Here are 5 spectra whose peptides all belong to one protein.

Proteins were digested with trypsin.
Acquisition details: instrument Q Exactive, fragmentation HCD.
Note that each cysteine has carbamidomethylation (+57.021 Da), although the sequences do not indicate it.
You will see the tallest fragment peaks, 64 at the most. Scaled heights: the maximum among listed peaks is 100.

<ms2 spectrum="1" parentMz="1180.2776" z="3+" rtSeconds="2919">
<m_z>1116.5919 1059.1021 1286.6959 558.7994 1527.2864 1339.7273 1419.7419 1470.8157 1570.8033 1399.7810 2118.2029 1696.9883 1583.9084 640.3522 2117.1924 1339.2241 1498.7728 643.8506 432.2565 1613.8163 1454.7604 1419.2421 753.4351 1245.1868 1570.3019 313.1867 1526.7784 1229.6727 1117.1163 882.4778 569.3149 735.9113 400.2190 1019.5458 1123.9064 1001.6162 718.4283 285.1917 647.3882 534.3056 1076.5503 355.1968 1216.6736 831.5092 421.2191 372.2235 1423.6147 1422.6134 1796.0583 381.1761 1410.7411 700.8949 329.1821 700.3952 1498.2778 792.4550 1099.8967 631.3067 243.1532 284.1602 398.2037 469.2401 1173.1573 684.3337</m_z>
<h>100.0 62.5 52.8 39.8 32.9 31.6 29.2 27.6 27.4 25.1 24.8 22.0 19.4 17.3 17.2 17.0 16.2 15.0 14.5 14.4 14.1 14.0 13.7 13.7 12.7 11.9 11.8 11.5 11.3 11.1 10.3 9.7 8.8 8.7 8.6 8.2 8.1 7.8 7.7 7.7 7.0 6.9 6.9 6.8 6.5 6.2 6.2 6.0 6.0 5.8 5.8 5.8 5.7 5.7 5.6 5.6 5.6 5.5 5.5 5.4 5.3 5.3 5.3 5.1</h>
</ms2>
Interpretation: GIAASSGSACTSGSLDPSHVLLAIGLPHEIAHGSLR
Chance of being right: 99%
Lower-ranked matches: none found
Ions assigned:
y10 1116.5919
y20^2 1059.1021
y12 1286.6959
y10^2 558.7994
y30^2 13C 1527.2864
y26^2 13C 1339.7273
y27^2 13C 1419.7419
y14 1470.8157
y31^2 13C 1570.8033
y13 1399.7810
y20 13C 2118.2029
y16 1696.9883
y15 1583.9084
y6 640.3522
y20 2117.1924
y26^2 1339.2241
y29^2 13C 1498.7728
y12^2 643.8506
y4 432.2565
y32^2 1613.8163
y28^2 1454.7604
y27^2 1419.2421
y7 753.4351
y24^2 1245.1868
y31^2 1570.3019
b4 313.1867
y30^2 1526.7784
y11 1229.6727
y8 882.4778
y5 569.3149
y14^2 735.9113
b5 400.2190
y9 1019.5458
a4 285.1917
int(PSHVLL) 647.3882
int(PSHVL) 534.3056
y23^2 1216.6736
int(PSHV) 421.2191
a5 372.2235
b16 13C 1423.6147
b16 1422.6134
y17 1796.0583
y13^2 13C 700.8949
y13^2 700.3952
y29^2 1498.2778
y15^2 792.4550
y33^3 1099.8967
b8 631.3067
b6-H2O 469.2401
y22^2 1173.1573
b9-H2O 684.3337

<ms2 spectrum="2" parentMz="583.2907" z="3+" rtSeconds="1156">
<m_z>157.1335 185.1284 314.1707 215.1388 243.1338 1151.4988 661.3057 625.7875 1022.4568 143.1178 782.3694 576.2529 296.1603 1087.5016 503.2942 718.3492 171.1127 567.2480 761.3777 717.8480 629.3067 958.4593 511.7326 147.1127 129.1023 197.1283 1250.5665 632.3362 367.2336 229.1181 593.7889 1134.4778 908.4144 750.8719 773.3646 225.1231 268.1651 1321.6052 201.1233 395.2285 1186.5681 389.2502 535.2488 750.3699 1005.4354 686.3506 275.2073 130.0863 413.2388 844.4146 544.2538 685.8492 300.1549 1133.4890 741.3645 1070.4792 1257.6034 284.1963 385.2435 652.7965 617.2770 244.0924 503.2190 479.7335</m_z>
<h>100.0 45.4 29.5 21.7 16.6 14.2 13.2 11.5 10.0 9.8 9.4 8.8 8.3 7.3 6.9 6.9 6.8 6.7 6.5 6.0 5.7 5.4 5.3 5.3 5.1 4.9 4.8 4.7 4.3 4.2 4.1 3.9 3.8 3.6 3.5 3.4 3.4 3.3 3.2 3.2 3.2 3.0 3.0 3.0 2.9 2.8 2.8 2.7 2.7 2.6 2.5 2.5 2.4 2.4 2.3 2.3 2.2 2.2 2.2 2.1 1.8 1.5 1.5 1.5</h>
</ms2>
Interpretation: AIELAVENM[+15.9949]EENNKK
Chance of being right: 99%
Lower-ranked matches: none found
Ions assigned:
a2 157.1335
b2 185.1284
b3 314.1707
int(IE-CO) 215.1388
int(IE) 243.1338
y9 1151.4988
y11^2 661.3057
y10^2 625.7875
y8 1022.4568
int(AV-CO) 143.1178
y13^2 782.3694
y9^2 576.2529
b3-H2O 296.1603
y9-CH4SO 1087.5016
y4 503.2942
y12^2 13C 718.3492
int(AV) 171.1127
y9-H2O^2 567.2480
y6 761.3777
y12^2 717.8480
y11-CH4SO^2 629.3067
y8-CH4SO 958.4593
y8^2 511.7326
y1 147.1127
y1-H2O 129.1023
y10 1250.5665
y5 632.3362
int(VE) 229.1181
y10-CH4SO^2 593.7889
y9-NH3 1134.4778
y7 908.4144
y13-CH4SO^2 13C 750.8719
y13-H2O^2 773.3646
int(IE-H2O) 225.1231
y11 1321.6052
int(VE-CO) 201.1233
y10-CH4SO 1186.5681
y3 389.2502
y13-CH4SO^2 750.3699
y8-NH3 1005.4354
y12-CH4SO^2 13C 686.3506
y2 275.2073
y1-NH3 130.0863
int(ELAV) 413.2388
y7-CH4SO 844.4146
y9-CH4SO^2 544.2538
y12-CH4SO^2 685.8492
int(AVE) 300.1549
y9-H2O 1133.4890
y11-CH4SO 1257.6034
int(LAV) 284.1963
y11-NH3^2 652.7965
y10-NH3^2 617.2770
int(EN) 244.0924
y8-NH3^2 503.2190
y8-CH4SO^2 479.7335

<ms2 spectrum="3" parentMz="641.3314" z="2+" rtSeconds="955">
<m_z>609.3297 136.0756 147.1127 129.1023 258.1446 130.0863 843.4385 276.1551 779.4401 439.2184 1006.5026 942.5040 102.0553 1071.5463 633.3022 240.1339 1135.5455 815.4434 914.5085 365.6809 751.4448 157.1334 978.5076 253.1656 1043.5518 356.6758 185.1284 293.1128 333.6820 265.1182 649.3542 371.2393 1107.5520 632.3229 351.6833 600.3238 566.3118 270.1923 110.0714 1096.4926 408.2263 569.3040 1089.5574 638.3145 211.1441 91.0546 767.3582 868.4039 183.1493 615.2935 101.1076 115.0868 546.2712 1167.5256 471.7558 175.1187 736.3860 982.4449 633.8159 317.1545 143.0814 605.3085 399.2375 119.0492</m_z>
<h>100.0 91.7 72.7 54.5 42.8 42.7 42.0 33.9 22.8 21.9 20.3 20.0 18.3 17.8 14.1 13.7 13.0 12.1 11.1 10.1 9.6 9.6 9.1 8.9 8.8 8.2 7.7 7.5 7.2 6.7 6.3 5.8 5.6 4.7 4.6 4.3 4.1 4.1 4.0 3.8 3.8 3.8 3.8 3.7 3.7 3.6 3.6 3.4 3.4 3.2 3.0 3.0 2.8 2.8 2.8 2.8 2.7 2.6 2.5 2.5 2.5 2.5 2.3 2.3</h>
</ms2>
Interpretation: LREM[+15.9949]SPLYEK
Chance of being right: 99%
Lower-ranked matches: none found
Ions assigned:
precursor-CH4SO^2 609.3297
imm(Y) 136.0756
y1 147.1127
y1-H2O 129.1023
y2-H2O 258.1446
y1-NH3 130.0863
b7 843.4385
y2 276.1551
b7-CH4SO 779.4401
y3 439.2184
b8 1006.5026
b8-CH4SO 942.5040
imm(E) 102.0553
b9-CH4SO 1071.5463
b5 633.3022
b9 1135.5455
a7 815.4434
b6^2 365.6809
a8 978.5076
b2-NH3 253.1656
b6-H2O^2 356.6758
int(YE) 293.1128
int(YE-CO) 265.1182
y5 649.3542
a3 371.2393
a9 1107.5520
precursor-H2O^2 632.3229
b2 270.1923
b5-CH4SO 569.3040
int(PL) 211.1441
int(PL-CO) 183.1493
b5-H2O 615.2935
imm(K) 101.1076
b4 546.2712
y6 736.3860
b5^2 317.1545
a5 605.3085
b3 399.2375

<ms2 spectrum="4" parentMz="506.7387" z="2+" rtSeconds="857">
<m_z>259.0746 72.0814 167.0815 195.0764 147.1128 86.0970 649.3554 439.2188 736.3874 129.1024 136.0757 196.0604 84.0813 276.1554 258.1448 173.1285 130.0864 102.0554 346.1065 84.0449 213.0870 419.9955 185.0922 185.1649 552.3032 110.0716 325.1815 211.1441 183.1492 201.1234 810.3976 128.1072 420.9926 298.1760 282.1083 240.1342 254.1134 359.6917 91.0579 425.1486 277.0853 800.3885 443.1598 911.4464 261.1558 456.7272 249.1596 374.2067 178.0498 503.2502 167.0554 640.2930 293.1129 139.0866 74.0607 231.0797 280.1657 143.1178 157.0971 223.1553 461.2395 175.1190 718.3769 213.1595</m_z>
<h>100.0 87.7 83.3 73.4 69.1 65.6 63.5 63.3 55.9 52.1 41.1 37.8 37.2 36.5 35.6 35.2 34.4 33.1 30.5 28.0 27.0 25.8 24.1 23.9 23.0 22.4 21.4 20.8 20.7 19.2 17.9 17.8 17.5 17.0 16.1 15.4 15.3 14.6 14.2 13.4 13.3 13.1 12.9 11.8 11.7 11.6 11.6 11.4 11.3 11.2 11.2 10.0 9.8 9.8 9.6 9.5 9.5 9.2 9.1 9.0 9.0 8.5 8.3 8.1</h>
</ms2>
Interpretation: EM[+15.9949]SPLYEK
Chance of being right: 99%
Lower-ranked matches: none found
Ions assigned:
b2-H2O 259.0746
int(SP-H2O) 167.0815
y1 147.1128
imm(L/I) 86.0970
y5 649.3554
y3 439.2188
y6 736.3874
y1-H2O 129.1024
imm(Y) 136.0757
imm(K-NH3) 84.0813
y2 276.1554
y2-H2O 258.1448
y1-NH3 130.0864
a1 102.0554
b3-H2O 346.1065
imm(E-H2O) 84.0449
b2-CH4SO 213.0870
int(SP) 185.0922
y4 552.3032
y5^2 325.1815
int(PL) 211.1441
int(PL-CO) 183.1492
int(SPL) 298.1760
y6-H2O^2 359.6917
b2 277.0853
b4-H2O 443.1598
int(PLY) 374.2067
int(PLYE) 503.2502
int(YE) 293.1129
int(SPL-H2O) 280.1657
int(SP-CO) 157.0971
int(SPLY) 461.2395
y6-H2O 718.3769

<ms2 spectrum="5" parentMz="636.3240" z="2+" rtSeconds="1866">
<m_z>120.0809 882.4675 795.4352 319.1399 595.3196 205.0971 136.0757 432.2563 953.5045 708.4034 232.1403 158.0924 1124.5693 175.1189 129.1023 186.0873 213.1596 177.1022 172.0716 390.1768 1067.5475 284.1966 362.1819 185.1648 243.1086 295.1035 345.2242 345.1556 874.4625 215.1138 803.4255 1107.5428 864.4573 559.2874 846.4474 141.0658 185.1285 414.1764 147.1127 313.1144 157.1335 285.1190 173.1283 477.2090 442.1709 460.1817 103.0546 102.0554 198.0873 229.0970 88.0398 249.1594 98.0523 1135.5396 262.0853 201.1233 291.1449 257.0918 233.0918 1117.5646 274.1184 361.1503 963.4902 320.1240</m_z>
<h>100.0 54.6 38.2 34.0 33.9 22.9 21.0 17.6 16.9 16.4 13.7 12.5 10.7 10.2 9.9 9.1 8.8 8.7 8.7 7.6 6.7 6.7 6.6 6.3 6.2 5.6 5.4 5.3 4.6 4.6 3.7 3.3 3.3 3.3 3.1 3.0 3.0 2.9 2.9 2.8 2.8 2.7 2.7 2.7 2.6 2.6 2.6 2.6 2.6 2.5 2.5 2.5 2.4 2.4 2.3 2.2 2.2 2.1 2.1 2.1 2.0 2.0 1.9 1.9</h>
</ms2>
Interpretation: FGNASSIYSIGR
Chance of being right: 99%
Lower-ranked matches: none found
Ions assigned:
imm(F) 120.0809
y8 882.4675
y7 795.4352
b3 319.1399
y5 595.3196
b2 205.0971
imm(Y) 136.0757
y4 432.2563
y9 953.5045
y6 708.4034
y2 232.1403
y1-NH3 158.0924
y11 1124.5693
y1 175.1189
int(NA) 186.0873
a2 177.1022
int(GN) 172.0716
b4 390.1768
y10 1067.5475
a4 362.1819
int(GNA) 243.1086
y3 345.2242
y2-NH3 215.1138
y11-NH3 1107.5428
y8-H2O 864.4573
int(SI-CO) 173.1283
b5 477.2090
b5-NH3 460.1817
int(SI) 201.1233
a3 291.1449

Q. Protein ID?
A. Cysteine desulfurase IscS (iscS, A3DDC6, Acetivibrio thermocellus).

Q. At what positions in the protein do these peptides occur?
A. FGNASSIYSIGR (33-44), AIELAVENMEENNKK (252-266), GIAASSGSACTSGSLDPSHVLLAIGLPHEIAHGSLR (319-354), LREMSPLYEK (380-389), EMSPLYEK (382-389).

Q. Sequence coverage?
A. The protein has 394 residues and they cover 73 of them (19%).